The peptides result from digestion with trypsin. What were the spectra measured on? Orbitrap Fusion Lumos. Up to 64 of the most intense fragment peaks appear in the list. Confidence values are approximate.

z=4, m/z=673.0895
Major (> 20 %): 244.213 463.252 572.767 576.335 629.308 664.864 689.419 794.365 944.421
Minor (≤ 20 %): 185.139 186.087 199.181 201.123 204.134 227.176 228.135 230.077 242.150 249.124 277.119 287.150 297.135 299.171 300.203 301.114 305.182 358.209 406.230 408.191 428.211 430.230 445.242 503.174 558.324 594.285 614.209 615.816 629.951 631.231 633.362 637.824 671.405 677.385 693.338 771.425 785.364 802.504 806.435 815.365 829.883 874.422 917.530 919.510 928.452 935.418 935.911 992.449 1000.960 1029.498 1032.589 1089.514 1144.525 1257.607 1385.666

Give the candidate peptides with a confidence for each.
FESHKGEITDIQSDANDILLGTTGK
Probability: 99%

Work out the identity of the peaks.
internal AN	186.087
internal IL-CO	199.181
y2	204.134
internal IL	227.176
internal ND	230.077
internal IQ	242.150
a2	249.124
b2	277.119
internal DAN	301.114
y3	305.182
y4	406.230
b7++	408.191
y5-H2O	445.242
y5	463.252
y6-H2O	558.324
b10++	572.767
y6	576.335
b5	629.308
b17+++	629.951
y7-H2O	671.405
y7	689.419
b12++	693.338
b14-H2O++	785.364
b14++	794.365
y8	802.504
b7	815.365
b15++	829.883
y9	917.530
b8	928.452
b17-H2O++	935.418
b17-NH3++	935.911
b17++	944.421
b18-NH3++	992.449
b18++	1000.960
b9	1029.498
b10	1144.525
b11	1257.607
b12	1385.666

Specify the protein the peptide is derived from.
Serine-threonine kinase receptor-associated protein (EHI_118720, C4LYM0), residues 188 to 212.

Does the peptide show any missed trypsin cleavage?
1 (after K5).

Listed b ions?
b2, b5, b7, b8, b9, b10, b11, b12, b14, b15, b17 and b18.